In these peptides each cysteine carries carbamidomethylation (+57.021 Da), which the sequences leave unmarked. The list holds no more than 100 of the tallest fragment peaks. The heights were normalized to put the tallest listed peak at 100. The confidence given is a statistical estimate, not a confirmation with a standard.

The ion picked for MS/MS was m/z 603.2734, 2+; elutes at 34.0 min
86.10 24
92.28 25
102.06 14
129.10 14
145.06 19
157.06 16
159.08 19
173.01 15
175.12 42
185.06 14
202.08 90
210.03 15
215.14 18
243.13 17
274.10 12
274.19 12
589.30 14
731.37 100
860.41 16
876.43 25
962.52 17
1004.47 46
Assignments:
y7: 731.37
b2: 202.08
y10: 1004.47
y1: 175.12
internal SG: 145.06
y8: 860.41
immonium E: 102.06
b2-NH3: 185.06
internal SGE: 274.10
y2: 274.19
Possible peptides:
1. SNSGEGGEDVVR	0.90
Share of listed intensity explained: 63%
Bonds covered: 5 of 11
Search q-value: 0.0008
Order not fixed by the main ion series: S1-N2, S3-G4, G6-V10

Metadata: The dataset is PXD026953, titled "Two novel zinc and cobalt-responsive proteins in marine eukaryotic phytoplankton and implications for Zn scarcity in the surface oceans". The sample: organism: Thalassiosira pseudonana; strain: CCMP1335; material: whole cells; treatment: zinc added (no cobalt); time: log phase; medium: EDTA-buffered trace metal seawater medium. Cleaved with trypsin. The instrument used was Q Exactive.